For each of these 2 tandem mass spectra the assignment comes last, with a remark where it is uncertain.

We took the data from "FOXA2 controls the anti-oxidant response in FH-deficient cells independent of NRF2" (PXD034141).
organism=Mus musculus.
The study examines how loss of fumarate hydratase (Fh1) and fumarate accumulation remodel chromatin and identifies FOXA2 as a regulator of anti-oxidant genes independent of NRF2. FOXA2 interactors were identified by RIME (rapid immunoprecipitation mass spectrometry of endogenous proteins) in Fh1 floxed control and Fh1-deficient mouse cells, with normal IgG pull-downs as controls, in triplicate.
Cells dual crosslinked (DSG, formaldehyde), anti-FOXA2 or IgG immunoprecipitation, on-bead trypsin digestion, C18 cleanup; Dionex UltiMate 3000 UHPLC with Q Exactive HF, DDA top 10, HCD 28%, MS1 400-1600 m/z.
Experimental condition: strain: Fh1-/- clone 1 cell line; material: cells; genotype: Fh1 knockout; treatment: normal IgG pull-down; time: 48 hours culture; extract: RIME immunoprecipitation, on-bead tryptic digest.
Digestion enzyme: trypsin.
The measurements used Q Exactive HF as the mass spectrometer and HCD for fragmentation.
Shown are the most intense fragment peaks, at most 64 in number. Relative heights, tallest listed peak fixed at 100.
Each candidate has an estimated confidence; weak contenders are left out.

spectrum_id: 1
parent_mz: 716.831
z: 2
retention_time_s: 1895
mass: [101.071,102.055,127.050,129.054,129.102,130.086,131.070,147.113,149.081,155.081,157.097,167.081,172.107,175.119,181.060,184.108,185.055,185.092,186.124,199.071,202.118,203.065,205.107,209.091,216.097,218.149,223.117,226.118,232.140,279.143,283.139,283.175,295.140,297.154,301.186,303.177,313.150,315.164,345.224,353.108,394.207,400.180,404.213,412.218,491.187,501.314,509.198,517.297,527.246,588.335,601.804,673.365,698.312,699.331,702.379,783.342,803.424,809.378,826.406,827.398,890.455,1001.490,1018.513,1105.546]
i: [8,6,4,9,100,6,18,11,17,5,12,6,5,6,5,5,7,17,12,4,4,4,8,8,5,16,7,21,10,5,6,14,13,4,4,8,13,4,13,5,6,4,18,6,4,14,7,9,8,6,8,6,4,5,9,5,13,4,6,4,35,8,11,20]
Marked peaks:
immonium Q 101.07
immonium E 102.06
y1-H2O 129.10
y1-NH3 130.09
y1 147.11
a2 203.07
y2 218.15
int. PSQ-H2O 295.14
int. PSQ 313.15
int. PSQS 400.18
y4 404.21
y5 517.30
y6 588.34
y12^2 601.80
y7 702.38
y8 803.42
y9 890.46
y10-NH3 1001.49
y10 1018.51
y11 1105.55
Possible sequences:
1. DDPSQSTNALGEAK (75%)

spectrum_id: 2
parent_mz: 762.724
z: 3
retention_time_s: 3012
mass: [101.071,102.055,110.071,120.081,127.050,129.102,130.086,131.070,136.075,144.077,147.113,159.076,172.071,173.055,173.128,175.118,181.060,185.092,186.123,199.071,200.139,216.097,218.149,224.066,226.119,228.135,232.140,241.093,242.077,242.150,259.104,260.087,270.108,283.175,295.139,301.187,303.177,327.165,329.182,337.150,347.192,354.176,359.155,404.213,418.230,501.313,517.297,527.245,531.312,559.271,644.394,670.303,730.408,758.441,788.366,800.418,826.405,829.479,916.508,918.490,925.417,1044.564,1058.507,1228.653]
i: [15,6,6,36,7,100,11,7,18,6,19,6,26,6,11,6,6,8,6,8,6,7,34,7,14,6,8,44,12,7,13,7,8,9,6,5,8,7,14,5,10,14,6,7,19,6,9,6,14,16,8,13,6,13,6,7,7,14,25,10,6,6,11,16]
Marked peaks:
immonium Q 101.07
immonium E 102.06
y1-H2O 129.10
y1-NH3 130.09
a2 144.08
y1 147.11
int. SA 159.08
b2 172.07
int. PS 185.09
y2-H2O 200.14
int. QS 216.10
y2 218.15
int. NL 228.14
b3-H2O 241.09
b3-NH3 242.08
int. IQ 242.15
b3 259.10
y3-H2O 329.18
y3 347.19
b4-H2O 354.18
int. KDD 359.16
y4 418.23
y5 531.31
y6 644.39
y7 758.44
y8 829.48
y9 916.51
y10 1044.56
b10 1058.51
y12 1228.65
Possible sequences:
1. NGSIQSLKDDPSQSANLLAEAK (75%)